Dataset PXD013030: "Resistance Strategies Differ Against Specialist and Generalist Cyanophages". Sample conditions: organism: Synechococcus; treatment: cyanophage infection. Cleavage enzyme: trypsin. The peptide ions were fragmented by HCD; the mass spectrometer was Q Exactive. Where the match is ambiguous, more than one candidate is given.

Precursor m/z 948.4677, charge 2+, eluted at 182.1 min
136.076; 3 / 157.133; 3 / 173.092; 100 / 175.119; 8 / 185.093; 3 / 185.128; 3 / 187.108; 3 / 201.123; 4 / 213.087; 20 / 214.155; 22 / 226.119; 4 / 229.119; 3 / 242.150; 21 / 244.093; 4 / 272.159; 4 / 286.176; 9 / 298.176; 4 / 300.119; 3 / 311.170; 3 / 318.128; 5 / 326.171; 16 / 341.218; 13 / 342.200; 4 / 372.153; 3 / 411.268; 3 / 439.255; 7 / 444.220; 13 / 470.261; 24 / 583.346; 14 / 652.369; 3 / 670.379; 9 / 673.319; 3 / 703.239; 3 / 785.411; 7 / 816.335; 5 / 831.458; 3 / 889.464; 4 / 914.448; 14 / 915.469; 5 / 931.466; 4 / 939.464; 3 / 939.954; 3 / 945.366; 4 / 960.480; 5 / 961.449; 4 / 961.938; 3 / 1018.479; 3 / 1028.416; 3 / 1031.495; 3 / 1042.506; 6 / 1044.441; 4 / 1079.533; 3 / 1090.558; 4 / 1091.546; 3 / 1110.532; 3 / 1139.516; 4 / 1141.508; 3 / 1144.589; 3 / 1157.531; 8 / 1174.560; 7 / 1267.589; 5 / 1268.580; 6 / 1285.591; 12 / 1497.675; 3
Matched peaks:
y2 +PG: 173.092
y3 +L: 286.176
b2 +(cam)-AI: 242.150
b3 +V: 341.218
b4 +E: 470.261
b5 +L: 583.346
b6 +S: 670.379
b7 +D: 785.411
b8 +E: 914.448
b9 +Q: 1042.506
b10 +D: 1157.531
b11 +Q: 1285.591
b13 +PD: 1497.675
b6-H2O: 652.369
b10-H2O: 1139.516
b11-H2O: 1267.589
a2: 214.155
precursor-H2O++: 939.464
precursor-NH3++: 939.954
int. PD-CO: 185.093
int. LS: 201.123
int. PD: 213.087
int. QP: 226.119
int. VE: 229.119
int. QD: 244.093
int. PDL: 326.171
int. IVE: 342.200
int. QDQ: 372.153
int. PDLL: 439.255
First choice: (cam)-AIVELSDEQDQPDLLPG
Reliability: 0.75
Other candidates: none in contention
Neutral mass: 1894.921 Da